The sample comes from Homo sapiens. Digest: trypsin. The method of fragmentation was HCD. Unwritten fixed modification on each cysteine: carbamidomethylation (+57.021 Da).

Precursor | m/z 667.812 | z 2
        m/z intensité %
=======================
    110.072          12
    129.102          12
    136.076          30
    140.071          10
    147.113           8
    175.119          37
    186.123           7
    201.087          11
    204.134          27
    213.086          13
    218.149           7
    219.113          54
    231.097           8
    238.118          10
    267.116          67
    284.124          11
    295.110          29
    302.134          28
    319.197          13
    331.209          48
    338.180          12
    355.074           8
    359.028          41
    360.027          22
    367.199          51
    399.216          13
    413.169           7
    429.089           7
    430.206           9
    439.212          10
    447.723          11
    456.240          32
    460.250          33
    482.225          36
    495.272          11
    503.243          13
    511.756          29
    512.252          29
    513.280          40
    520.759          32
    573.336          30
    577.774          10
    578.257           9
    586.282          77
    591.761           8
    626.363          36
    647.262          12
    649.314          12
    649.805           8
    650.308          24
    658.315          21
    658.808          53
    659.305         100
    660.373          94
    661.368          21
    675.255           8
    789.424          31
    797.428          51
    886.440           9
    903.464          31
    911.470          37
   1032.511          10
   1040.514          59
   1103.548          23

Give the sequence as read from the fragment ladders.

The precursor at m/z 667.812 with charge 2+ has a neutral mass of 1333.609 Da.

y ions read from the C-terminal end; the starting point is water plus a proton (19.018):
y1 175.119: +156.101 = R
y 331.209: +156.090 = tentatively R, or G + V, order unknown
y 460.250: +129.041 = E
y 573.336: +113.086 = L/I
y 660.373: +87.037 = S
y 797.428: +137.055 = H
y 911.470: +114.042 = N
y 1040.514: +129.044 = E
Step from the final y ion to the whole peptide (MH+): 294.10 = tentatively F + M(+15.99), or M + Y, order unknown

Reading from the N-terminal end, the b series starts at a proton (1.007):
b2 295.110: +294.103 = tentatively F + M(+15.99), or M + Y, order unknown
b 675.255: +380.145 = an unresolved gap

Result: {294.103}ENHSLE{156.090}R, incomplete where a mass is shown. L is written for L/I.

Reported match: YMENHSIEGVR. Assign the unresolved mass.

294.103 Da is YM, whose residues add up to 294.104.
156.090 Da is GV, whose residues add up to 156.090.
Calculated mass 1333.608 Da; observed 1333.609 Da.

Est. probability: 99%
Matched peaks:
110.072  immonium H
136.076  immonium Y
175.119  y1
267.116  a2
295.110  b2
331.209  y3
338.180  HSI internal
399.216  y7(2+)
447.723  y8-NH3(2+)
456.240  y8(2+)
460.250  y4
511.756  y9-H2O(2+)
512.252  y9-NH3(2+)
520.759  y9(2+)
573.336  y5
577.774  y10-NH3(2+)
586.282  y10(2+)
647.262  a5
658.808  precursor-H2O(2+)
659.305  precursor-NH3(2+)
660.373  y6
675.255  b5
797.428  y7
911.470  y8
1040.514  y9